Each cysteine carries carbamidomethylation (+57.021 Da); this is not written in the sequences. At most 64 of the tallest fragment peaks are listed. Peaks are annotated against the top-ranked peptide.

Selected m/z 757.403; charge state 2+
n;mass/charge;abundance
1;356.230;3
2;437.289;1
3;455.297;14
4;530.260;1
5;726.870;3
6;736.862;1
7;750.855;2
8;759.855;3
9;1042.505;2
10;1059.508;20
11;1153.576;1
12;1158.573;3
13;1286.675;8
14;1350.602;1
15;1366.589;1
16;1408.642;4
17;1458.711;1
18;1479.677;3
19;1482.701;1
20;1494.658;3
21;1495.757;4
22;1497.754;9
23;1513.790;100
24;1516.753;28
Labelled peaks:
- 356.230: b3
- 437.289: b4-H2O
- 455.297: b4
- 530.260: y10²⁺
- 1059.508: y10
- 1158.573: y11
- 1286.675: y12
- 1513.790: precursor
Sequence: NLKVPSGQNAETQK
P(correct): 0.60
Precursor neutral mass: 1512.791 Da

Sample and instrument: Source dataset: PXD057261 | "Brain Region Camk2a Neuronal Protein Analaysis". Species sampled: Mus musculus. The sample: extract: BONCAT-labelled protein enrichment (DBCO beads). The peptides come from proteins digested with trypsin. Mass spectrometer: timsTOF Pro.